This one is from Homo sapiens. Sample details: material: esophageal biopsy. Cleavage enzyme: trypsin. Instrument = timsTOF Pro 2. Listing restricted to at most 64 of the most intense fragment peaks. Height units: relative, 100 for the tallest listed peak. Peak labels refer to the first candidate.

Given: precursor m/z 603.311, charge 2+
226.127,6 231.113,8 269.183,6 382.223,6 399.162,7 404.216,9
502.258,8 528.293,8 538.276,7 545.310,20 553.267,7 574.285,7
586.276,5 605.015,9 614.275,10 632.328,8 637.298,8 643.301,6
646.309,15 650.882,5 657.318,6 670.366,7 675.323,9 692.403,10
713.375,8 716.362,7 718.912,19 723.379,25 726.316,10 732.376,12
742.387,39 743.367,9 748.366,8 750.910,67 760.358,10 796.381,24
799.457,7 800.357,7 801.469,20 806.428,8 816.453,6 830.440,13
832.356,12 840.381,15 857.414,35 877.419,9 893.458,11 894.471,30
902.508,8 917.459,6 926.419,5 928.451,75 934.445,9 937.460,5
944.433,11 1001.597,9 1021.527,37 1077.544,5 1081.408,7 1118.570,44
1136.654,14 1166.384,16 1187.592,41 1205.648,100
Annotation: 692.40 -> y6+, 806.43 -> y7+, 893.46 -> y8+, 1021.53 -> y10+, 1118.57 -> y11+, 528.29 -> y5-NH3+, 502.26 -> y10-H2O++, 832.36 -> b9-NH3+, 944.43 -> b10-H2O+
Leading candidate: SPGASNFSTLPK, highly likely
Modifications: none
Explained intensity: 15%
Backbone bonds with an ion: 5 of 11
From protein: Ubiquitin carboxyl-terminal hydrolase 15 (USP15, Q9Y4E8)
Location: 229-240
Taxon: Homo sapiens
Stretches of unproven order: G3-A4, F7-K12